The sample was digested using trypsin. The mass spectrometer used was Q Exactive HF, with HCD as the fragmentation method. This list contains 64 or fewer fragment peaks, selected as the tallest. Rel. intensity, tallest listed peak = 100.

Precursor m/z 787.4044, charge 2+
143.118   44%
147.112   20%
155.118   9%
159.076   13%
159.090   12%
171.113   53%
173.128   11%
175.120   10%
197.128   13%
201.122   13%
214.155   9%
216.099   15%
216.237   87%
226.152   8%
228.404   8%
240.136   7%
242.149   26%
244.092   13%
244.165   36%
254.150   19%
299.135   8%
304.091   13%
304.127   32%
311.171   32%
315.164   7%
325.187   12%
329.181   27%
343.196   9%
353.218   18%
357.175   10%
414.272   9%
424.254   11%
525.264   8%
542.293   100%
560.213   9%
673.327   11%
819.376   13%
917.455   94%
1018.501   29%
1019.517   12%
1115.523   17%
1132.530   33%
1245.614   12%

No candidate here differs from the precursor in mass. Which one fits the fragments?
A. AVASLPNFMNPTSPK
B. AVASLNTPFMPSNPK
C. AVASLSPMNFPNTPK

B: AVASLNTPFMPSNPK. b and y ions matched to peaks: 7 for A, 11 for B and 8 for C.

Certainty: 99%
Assignments: 542.293 -> y5 | 917.455 -> y8 | 171.113 -> b2 | 143.118 -> a2 | 244.165 -> y2 | 1132.530 -> y10 | 311.171 -> b4-H2O | 1018.501 -> y9 | 329.181 -> b4 | 242.149 -> b3 | 147.112 -> y1 | 1115.523 -> y10-NH3 | 216.099 -> int(NT) | 159.076 -> int(AS) | 201.122 -> int(SL) | 1245.614 -> y11 | 673.327 -> y6 | 424.254 -> b5-H2O | 173.128 -> int(SL-CO) | 214.155 -> a3 | 525.264 -> y5-NH3 | 299.135 -> int(PSN) | 226.152 -> y2-H2O | 315.164 -> int(SLN)